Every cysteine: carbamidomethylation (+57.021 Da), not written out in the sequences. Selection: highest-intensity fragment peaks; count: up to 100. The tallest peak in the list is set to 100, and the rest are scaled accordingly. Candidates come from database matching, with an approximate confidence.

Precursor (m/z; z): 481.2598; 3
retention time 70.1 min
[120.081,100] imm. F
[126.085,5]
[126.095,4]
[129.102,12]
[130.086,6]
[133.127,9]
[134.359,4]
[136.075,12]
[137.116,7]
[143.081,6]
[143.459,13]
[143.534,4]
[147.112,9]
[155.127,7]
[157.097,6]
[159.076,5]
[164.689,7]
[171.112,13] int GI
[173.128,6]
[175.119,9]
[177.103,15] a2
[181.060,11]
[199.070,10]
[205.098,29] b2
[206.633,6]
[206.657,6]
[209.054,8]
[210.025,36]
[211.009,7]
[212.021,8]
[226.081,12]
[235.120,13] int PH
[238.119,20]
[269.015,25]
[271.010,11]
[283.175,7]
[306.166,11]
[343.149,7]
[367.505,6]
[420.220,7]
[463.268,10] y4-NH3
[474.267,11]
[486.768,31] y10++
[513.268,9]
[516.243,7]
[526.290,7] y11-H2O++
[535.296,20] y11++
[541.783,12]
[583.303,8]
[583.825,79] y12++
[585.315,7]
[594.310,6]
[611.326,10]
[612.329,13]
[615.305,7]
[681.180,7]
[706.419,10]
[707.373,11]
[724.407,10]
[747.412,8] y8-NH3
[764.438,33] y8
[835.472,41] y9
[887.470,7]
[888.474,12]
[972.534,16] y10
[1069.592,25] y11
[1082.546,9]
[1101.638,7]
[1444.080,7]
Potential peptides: {"FGAPPHAGGGIGLER(+6)": "90%"}
Elemental formula: C58[13C]6H98N20O18 | Mass error: +0.4 ppm | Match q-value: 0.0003 | Residues whose order the peaks leave open: F1-G2, G8-R15

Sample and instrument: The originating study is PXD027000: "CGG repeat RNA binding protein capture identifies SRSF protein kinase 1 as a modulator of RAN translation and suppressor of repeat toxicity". The origin of the sample is Homo sapiens. Digested with trypsin. How were the spectra acquired? On Orbitrap Fusion, using HCD.